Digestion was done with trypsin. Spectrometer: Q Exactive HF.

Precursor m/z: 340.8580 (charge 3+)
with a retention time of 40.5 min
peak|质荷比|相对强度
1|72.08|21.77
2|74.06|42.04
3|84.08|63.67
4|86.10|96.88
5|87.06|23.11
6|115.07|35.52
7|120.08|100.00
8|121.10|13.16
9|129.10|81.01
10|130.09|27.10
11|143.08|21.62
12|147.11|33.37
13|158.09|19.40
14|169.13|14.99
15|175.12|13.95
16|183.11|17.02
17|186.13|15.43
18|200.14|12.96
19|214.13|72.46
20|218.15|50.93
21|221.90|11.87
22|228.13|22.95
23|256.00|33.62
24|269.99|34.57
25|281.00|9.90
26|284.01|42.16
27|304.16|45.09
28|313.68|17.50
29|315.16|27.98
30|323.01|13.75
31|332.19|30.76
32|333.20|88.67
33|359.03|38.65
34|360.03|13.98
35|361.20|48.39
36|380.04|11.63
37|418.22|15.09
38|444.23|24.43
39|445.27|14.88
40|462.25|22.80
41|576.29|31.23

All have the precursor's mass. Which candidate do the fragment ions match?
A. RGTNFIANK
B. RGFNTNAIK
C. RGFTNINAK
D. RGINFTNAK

Candidate C. Matches among the b and y ions: 6 for A, 5 for B, 8 for C and 5 for D.

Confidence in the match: 0.99
Ions assigned:
120.08  imm. F
86.10  imm. L/I
333.20  a3
214.13  b2
84.08  imm. K-NH3
218.15  y2
361.20  b3
74.06  y1 2+
147.11  y1
576.29  b5
332.19  y3
315.16  y3-NH3
130.09  y1-NH3
444.23  b4-H2O
87.06  imm. N
228.13  int(NI)
462.25  b4
186.13  a2
200.14  y2-H2O